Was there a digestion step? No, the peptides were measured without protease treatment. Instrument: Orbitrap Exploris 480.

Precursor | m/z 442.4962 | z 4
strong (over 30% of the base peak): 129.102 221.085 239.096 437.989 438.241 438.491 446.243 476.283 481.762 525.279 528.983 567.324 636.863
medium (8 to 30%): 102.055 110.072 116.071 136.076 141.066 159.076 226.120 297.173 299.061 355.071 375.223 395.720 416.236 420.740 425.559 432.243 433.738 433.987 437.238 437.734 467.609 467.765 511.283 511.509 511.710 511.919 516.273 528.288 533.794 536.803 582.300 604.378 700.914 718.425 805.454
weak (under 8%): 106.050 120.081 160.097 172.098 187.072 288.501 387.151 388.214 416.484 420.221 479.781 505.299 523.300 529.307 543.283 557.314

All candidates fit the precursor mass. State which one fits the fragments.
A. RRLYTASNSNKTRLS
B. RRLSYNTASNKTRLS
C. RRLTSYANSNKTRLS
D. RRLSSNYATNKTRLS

Candidate B.

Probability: 0.99
Fragment ions: 438.241: parent-NH3++++ | 438.491: parent-NH3++++ isotope | 476.283: y4+ | 437.989: parent-H2O++++ | 446.243: b7++ | 481.762: b8++ | 525.279: b9++ | 582.300: b10++ | 395.720: b6++ | 437.734: b7-NH3++ | 805.454: y7+ | 604.378: y5+ | 136.076: imm(Y) | 437.238: b7-H2O++ | 718.425: y6+ | 516.273: b9-H2O++ | 106.050: y1+